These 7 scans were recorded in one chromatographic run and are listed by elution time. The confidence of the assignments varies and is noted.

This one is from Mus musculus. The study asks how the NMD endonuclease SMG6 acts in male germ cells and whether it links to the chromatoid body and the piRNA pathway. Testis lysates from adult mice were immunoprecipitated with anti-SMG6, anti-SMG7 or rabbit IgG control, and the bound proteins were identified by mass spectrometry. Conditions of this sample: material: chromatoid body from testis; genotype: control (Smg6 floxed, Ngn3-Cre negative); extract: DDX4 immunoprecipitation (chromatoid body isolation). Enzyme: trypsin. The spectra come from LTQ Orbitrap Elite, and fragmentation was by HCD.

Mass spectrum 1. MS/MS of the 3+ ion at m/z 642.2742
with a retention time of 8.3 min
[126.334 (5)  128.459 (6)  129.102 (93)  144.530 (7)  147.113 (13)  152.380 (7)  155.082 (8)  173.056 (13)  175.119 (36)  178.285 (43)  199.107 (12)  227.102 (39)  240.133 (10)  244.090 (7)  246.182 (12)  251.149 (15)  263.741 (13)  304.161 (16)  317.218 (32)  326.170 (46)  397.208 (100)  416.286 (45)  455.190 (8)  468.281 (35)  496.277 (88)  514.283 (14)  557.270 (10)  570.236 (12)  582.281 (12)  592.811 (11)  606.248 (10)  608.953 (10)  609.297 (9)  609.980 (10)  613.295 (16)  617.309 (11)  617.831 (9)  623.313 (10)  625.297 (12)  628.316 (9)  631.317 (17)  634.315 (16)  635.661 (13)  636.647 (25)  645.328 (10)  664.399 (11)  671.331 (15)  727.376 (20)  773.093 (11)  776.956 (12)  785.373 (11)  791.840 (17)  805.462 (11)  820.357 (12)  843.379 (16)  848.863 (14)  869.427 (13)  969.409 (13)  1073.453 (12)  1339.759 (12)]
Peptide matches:
#1 NGGGGGGSGLHC(cam)AGN(deam)GGGGGGGPR | 85%
#2 something else | 15%
Modifications: carbamidomethylation on C12 and deamidation on N15
Theoretical neutral mass: 1923.7990 Da
Mass error: +0.9 ppm
Taxon: Mus musculus
Precursor neutral mass: 1923.801 Da
Fragment matches:
* 175.12 = y1+
* 557.27 = y7+
* 570.24 = b14++
* 606.25 = y14++
* 671.33 = y9+
* 791.84 = y19++
* 820.36 = y20++
* 843.38 = y11+
* 848.86 = y21++

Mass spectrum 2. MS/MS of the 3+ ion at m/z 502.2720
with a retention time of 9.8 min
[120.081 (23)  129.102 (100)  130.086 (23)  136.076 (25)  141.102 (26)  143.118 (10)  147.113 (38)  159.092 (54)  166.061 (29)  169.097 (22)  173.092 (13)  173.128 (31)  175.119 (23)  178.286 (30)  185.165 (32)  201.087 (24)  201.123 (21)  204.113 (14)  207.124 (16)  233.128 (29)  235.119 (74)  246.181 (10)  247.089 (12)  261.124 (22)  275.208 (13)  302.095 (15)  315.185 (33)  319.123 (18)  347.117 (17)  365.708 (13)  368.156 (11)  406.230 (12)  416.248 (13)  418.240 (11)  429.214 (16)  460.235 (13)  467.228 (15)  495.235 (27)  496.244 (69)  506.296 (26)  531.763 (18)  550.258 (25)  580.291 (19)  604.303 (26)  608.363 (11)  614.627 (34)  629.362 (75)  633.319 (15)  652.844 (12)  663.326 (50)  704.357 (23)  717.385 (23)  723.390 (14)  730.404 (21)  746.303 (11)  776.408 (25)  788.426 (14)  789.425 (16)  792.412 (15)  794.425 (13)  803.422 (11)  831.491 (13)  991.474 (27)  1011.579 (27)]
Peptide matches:
#1 TVKNC(cam)LALADDRK at M+1 | 85%
#2 something else | 15%
Modifications: carbamidomethylation on C5
Theoretical neutral mass: 1502.7875 Da
Taxon: Mus musculus
Precursor neutral mass: 1503.794 Da (M+1 peak)
Fragment matches:
* 129.10 = y1-H2O+
* 130.09 = y1-NH3+
* 147.11 = y1+
* 173.13 = a2+
* 201.12 = b2+
* 418.24 = y3+
* 604.30 = y5+
* 717.39 = y6+
* 788.43 = y7+
* 789.43 = y7+ isotope

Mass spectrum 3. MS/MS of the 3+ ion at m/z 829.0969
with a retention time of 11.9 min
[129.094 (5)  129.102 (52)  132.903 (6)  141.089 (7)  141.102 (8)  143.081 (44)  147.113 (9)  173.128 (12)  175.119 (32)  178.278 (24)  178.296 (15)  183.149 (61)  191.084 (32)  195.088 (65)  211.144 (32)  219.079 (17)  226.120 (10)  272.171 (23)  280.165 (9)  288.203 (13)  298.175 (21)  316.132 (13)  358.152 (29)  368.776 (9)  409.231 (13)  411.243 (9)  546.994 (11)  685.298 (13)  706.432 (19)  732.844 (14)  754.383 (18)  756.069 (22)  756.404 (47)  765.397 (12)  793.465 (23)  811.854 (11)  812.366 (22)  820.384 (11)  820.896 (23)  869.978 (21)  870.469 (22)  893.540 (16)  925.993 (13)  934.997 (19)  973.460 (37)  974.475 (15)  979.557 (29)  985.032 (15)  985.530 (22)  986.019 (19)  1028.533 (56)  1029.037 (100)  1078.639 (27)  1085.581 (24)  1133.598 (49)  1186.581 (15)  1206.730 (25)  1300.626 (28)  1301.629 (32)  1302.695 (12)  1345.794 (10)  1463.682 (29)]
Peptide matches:
#1 SMPLSTEGGGSHHKVSVSPVVHVR at M+1 | 99%
Modifications: none
Theoretical neutral mass: 2483.2703 Da
Taxon: Mus musculus
Precursor neutral mass: 2484.269 Da (M+1 peak)
Fragment matches:
* 175.12 = y1+
* 191.08 = a2+
* 219.08 = b2+
* 280.17 = internal PLS-H2O
* 298.18 = internal PLS
* 316.13 = b3+
* 411.24 = y3+
* 706.43 = y6+
* 756.07 = y22+++
* 756.40 = y22+++ isotope
* 793.47 = y7+
* 869.98 = y17++
* 925.99 = y18-NH3++
* 979.56 = y9+
* 985.03 = y19++
* 985.53 = y19++ isotope
* 1028.53 = y20++
* 1029.04 = y20++ isotope
* 1078.64 = y10+
* 1133.60 = y22++
* 1206.73 = y11+

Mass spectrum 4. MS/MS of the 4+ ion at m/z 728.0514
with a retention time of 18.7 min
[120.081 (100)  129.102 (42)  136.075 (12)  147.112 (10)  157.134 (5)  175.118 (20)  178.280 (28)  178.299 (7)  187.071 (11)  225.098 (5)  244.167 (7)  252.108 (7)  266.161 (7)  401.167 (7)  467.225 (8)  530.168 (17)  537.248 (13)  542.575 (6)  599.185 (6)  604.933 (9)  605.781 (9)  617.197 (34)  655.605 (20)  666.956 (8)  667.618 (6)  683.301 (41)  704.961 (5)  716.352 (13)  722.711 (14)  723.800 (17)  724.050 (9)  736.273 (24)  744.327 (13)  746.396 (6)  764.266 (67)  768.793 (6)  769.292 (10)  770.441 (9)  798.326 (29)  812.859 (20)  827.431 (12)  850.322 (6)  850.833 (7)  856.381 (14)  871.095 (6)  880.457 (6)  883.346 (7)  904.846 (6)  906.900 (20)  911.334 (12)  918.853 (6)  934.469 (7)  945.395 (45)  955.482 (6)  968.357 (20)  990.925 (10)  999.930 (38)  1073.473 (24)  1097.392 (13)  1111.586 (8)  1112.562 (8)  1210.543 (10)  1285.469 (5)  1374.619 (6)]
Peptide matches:
#1 C(pyrocam)RDDSFFGETSHNYHKFDSEYER | 70%
#2 something else | 30%
Precursor neutral mass: 2908.176 Da
Fragment matches:
* 120.08 = F immonium
* 136.08 = Y immonium
* 175.12 = y1+
* 187.07 = internal GE
* 225.10 = internal SH
* 252.11 = internal HN
* 266.16 = internal HK
* 467.23 = y3+
* 530.17 = b4+
* 537.25 = y8++
* 599.19 = b5-H2O+
* 604.93 = y14+++
* 605.78 = y9++
* 617.20 = b5+
* 655.61 = b16+++
* 666.96 = y16+++
* 683.30 = y5+
* 723.80 = p-NH3++++
* 724.05 = p-NH3++++ isotope
* 736.27 = a6+
* 744.33 = y11++
* 764.27 = b6+
* 768.79 = b13++
* 769.29 = b13++ isotope
* 798.33 = y6+
* 812.86 = y12++
* 850.32 = b14++
* 856.38 = y13++
* 906.90 = y14++
* 911.33 = b7+
* 918.85 = b15++
* 945.40 = y7+
* 968.36 = b8+
* 990.93 = y16-H2O++
* 999.93 = y16++
* 1073.47 = y8+
* 1097.39 = b9+
* 1210.54 = y9+
* 1285.47 = b11+

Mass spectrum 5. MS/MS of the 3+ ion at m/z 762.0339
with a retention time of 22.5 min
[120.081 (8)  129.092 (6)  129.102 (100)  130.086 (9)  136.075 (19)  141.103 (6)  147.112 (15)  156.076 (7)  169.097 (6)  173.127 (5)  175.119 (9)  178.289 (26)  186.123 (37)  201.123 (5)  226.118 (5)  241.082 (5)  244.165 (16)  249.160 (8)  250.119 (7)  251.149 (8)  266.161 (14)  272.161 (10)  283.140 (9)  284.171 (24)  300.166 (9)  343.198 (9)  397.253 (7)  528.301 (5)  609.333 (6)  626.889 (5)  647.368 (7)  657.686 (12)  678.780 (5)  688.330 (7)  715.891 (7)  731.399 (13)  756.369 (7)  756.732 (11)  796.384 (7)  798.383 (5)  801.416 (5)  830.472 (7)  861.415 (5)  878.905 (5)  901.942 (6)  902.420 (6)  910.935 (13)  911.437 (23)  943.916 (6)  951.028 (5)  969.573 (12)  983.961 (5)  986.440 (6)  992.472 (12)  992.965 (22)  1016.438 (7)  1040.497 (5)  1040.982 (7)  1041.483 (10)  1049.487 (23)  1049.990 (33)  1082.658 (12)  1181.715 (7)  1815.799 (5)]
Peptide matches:
#1 GKNYTEEEDRFLIC(cam)MLHK at M+1 | 99%
Modifications: carbamidomethylation on C14
Theoretical neutral mass: 2282.0824 Da
Precursor neutral mass: 2283.080 Da (M+1 peak)
Fragment matches:
* 120.08 = F immonium
* 129.10 = y1-H2O+
* 130.09 = y1-NH3+
* 136.08 = Y immonium
* 147.11 = y1+
* 169.10 = b2-NH3+
* 186.12 = b2+
* 266.16 = y2-H2O+
* 283.14 = b3-NH3+
* 284.17 = y2+
* 300.17 = b3+
* 397.25 = y3+
* 528.30 = y4+
* 609.33 = y9++
* 688.33 = y5+
* 798.38 = b13++
* 801.42 = y6+
* 901.94 = y14-H2O++
* 902.42 = y14-NH3++
* 910.94 = y14++
* 911.44 = y14++ isotope
* 943.92 = b15++
* 983.96 = y15-NH3++
* 992.47 = y15++
* 992.97 = y15++ isotope
* 1040.50 = y16-H2O++
* 1040.98 = y16-NH3++
* 1041.48 = y16-NH3++ isotope
* 1049.49 = y16++
* 1049.99 = y16++ isotope

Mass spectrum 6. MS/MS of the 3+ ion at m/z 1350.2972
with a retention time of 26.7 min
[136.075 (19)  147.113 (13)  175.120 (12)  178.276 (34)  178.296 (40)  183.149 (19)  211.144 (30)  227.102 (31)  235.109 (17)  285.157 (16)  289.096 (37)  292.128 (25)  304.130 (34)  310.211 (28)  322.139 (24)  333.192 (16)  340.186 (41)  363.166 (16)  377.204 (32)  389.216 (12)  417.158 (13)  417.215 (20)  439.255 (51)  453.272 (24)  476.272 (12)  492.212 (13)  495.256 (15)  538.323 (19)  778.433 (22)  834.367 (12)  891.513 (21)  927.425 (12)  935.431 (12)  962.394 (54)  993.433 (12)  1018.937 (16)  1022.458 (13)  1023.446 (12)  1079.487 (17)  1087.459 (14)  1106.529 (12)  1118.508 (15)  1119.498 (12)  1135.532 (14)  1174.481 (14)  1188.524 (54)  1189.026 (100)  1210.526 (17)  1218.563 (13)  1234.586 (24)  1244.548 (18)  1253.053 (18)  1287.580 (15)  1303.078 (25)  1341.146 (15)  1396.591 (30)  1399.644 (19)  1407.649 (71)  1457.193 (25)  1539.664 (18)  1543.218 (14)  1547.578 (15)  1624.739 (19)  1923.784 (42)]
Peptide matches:
#1 YASIC(cam)QQNGIVPIVEPEILPDGDHDLSC(cam)C(cam)QYVTEK at M+1 | 90%
Modifications: carbamidomethylation on C5, carbamidomethylation on C28 and carbamidomethylation on C29
Theoretical neutral mass: 4046.8700 Da
Taxon: Mus musculus
Precursor neutral mass: 4047.870 Da (M+1 peak)
Fragment matches:
* 136.08 = Y immonium
* 147.11 = y1+
* 235.11 = b2+
* 285.16 = internal NGI
* 304.13 = b3-H2O+
* 310.21 = internal IVP
* 322.14 = b3+
* 340.19 = internal PEI
* 377.20 = y3+
* 417.16 = internal C(cam)QQ
* 417.22 = b4-H2O+
* 439.26 = internal PIVE
* 453.27 = internal PEIL
* 476.27 = y4+
* 927.43 = y7+
* 962.39 = y16++
* 1018.94 = y17++
* 1087.46 = y8+
* 1118.51 = b10-NH3+
* 1135.53 = b10+
* 1174.48 = y9+
* 1188.52 = y20++
* 1189.03 = y20++ isotope
* 1234.59 = b11+
* 1244.55 = y21-NH3++
* 1253.05 = y21++
* 1287.58 = y10+
* 1407.65 = y24++
* 1457.19 = y25++
* 1539.66 = y12+
* 1923.78 = y16+

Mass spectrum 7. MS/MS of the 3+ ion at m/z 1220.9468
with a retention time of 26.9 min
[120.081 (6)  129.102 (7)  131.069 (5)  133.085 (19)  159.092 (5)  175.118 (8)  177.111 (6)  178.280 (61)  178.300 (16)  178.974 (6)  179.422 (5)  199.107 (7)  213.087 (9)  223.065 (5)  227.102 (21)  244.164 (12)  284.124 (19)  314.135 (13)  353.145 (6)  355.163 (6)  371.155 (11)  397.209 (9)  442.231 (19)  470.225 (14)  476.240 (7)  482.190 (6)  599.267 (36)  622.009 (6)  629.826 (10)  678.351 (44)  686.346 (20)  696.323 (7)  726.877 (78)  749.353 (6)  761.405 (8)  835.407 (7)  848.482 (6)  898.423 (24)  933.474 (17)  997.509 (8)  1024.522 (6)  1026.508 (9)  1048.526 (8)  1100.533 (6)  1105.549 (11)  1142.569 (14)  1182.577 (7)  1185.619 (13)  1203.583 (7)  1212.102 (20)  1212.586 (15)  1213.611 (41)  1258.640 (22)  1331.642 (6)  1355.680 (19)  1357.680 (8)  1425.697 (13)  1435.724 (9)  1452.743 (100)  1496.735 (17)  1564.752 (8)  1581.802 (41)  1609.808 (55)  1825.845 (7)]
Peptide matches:
#1 LSEATRELQNAPDAIPESGVEPPPLDTAWVEATR at M+1 | 90%
Modifications: none
Theoretical neutral mass: 3658.8115 Da
Taxon: Mus musculus
Precursor neutral mass: 3659.819 Da (M+1 peak)
Fragment matches:
* 159.09 = W immonium
* 175.12 = y1+
* 199.11 = internal PE-CO
* 213.09 = internal PD
* 227.10 = internal PE
* 284.12 = internal APD
* 314.14 = internal PES
* 355.16 = internal APDA
* 371.16 = internal PESG
* 397.21 = internal PDAI
* 442.23 = b8-NH3++
* 470.23 = internal PESGV
* 476.24 = y4+
* 599.27 = internal PESGVE
* 629.83 = y11++
* 678.35 = y12++
* 726.88 = y13++
* 761.41 = y6+
* 933.47 = y8+
* 1142.57 = b10+
* 1185.62 = a11+
* 1213.61 = b11+
* 1258.64 = y11+
* 1355.68 = y12+
* 1425.70 = b13+
* 1435.72 = y13-NH3+
* 1452.74 = y13+
* 1496.74 = b14+
* 1564.75 = y14-NH3+
* 1581.80 = y14+
* 1609.81 = b15+